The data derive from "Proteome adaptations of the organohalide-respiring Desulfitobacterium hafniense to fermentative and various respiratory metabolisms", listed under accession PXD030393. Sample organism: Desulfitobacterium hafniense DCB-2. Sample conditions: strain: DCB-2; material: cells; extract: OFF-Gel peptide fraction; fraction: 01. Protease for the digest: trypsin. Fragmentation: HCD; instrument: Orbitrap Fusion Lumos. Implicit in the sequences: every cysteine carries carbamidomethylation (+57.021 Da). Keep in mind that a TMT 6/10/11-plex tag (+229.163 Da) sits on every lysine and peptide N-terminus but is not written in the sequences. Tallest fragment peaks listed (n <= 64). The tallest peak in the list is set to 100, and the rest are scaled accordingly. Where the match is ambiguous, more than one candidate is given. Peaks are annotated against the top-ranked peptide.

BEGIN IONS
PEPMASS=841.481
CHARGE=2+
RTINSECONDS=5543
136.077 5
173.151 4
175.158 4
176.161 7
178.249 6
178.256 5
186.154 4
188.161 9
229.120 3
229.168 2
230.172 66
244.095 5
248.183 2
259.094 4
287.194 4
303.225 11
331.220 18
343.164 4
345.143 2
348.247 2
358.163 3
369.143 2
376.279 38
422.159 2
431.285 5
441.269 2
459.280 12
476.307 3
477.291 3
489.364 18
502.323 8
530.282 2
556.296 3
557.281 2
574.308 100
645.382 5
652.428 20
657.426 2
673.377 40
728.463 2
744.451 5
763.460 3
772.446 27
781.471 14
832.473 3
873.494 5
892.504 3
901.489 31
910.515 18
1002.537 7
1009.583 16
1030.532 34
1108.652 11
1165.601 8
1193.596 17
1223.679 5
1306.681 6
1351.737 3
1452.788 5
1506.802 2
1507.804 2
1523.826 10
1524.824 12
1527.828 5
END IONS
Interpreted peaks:
- 376.279: y1 +K
- 489.364: y2 +L
- 652.428: y3 +Y
- 781.471: y4 +E
- 910.515: y5 +E
- 1009.583: y6 +V
- 1108.652: y7 +V
- 1223.679: y8 +D
- 1351.737: y9 +Q
- 331.220: b1 +T
- 459.280: b2 +Q
- 574.308: b3 +D
- 673.377: b4 +V
- 772.446: b5 +V
- 901.489: b6 +E
- 1030.532: b7 +E
- 1193.596: b8 +Y
- 1306.681: b9 +L
- 763.460: y4-H2O
- 892.504: y5-H2O
- 441.269: b2-H2O
- 556.296: b3-H2O
- 557.281: b3-NH3
- 303.225: a1
- 431.285: a2
- 645.382: a4
- 744.451: a5
- 873.494: a6
- 1002.537: a7
- 1165.601: a8
- 832.473: precursor-H2O^2+
- 229.120: VE internal
- 244.095: QD internal
- 259.094: EE internal
- 343.164: QDV internal
- 358.163: VEE internal
- 422.159: EEY internal
- 136.077: immonium Y
- 230.172: tag ion
Proposed sequence: TQDVVEEYLK
Conf.: 99%
Not ruled out: none in contention
Elemental formula: C70[13C]8H126N14[15N]2O24
Calculated mass: 1680.9340 Da
Bonds covered: 9 of 9
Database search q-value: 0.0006
Protein: Dinitrogenase iron-molybdenum cofactor biosynthesis protein (Dhaf_1986, B8FRB1)
Taxon: Desulfitobacterium hafniense
Precursor neutral mass: 1680.947 Da